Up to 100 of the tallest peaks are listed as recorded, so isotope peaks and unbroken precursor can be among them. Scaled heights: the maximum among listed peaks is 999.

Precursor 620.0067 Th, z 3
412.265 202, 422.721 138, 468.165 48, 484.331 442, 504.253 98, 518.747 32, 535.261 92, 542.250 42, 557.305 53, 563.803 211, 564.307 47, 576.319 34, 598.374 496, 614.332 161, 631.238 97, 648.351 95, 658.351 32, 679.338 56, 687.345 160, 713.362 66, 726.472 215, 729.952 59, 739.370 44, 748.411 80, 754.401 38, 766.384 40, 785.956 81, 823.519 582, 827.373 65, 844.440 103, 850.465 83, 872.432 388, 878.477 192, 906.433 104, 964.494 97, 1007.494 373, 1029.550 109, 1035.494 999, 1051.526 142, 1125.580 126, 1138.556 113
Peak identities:
412.27 → y7 2+
484.33 → y4
557.31 → b5
598.37 → y5
614.33 → precursor-NH3 3+
679.34 → b11-NH3 2+
726.47 → y6
785.96 → y12 2+
823.52 → y7
844.44 → a7
850.47 → y13 2+
872.43 → b7
1035.49 → b8
Top hit: TGEIREWYPKNPVLR (confident)
Chemical formula: C85H132N24O23
Explained intensity: 58%
Cleavages seen: 8 of 14
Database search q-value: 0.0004
Order not fixed by the main ion series: T1-G2, I4-R5, E6-W7, P12-R15

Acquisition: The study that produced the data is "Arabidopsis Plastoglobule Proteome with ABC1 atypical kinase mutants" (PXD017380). Biological source: Arabidopsis thaliana. Experimental condition: strain: Col-0; time: 2.5 weeks growth; medium: soil, 16 hour photoperiod. enzyme=trypsin. The instrument was Q Exactive.